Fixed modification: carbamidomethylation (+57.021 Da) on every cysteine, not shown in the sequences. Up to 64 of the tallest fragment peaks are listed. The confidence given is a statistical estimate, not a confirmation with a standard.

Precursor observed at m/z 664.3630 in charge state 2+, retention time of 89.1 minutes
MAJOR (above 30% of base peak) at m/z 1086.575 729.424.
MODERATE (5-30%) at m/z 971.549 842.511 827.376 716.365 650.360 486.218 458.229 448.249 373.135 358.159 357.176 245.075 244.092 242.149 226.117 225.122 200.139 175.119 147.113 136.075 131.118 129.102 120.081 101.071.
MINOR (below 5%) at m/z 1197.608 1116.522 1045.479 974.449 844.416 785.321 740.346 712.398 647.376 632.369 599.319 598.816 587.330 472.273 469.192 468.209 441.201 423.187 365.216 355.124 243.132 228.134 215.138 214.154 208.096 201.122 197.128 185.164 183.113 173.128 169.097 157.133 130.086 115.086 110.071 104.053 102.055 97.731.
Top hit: IQDEIPALSVSR, 0.99
Modified residues: none; Formula: C57H98N16O20; Order not fixed by the main ion series: I1-Q2, A7-L8, S9-S11
Matched peaks: 729.424 [y7], 1086.575 [y10], 242.149 [b2], 486.218 [b4], 842.511 [y8], 357.176 [b3], 373.135 [internal QDE], 175.119 [y1], 971.549 [y9], 225.122 [b2-NH3], 244.092 [internal QD], 358.159 [internal DEI], 448.249 [y4], 101.071 [Imm-Q], 245.075 [internal DE], 468.209 [b4-H2O], 599.319 [y11-H2O++ M+1], 102.055 [Imm-E], 632.369 [y6], 469.192 [b4-NH3], 215.138 [internal EI-CO], 1197.608 [y11-NH3], 173.128 [internal LS-CO], 365.216 [y7++], 598.816 [y11-H2O++], 183.113 [internal LS-H2O], 201.122 [internal LS], 243.132 [internal EI], 355.124 [internal QDE-H2O], 214.154 [a2], 712.398 [y7-NH3], 169.097 [internal PA]

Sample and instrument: The sample was taken from Mus musculus. Recorded for this sample: material: whole brain; genotype: wild type (Grb2 fl/fl control). Proteolytic enzyme: trypsin. Spectra were acquired by HCD fragmentation; the instrument was Q Exactive Plus.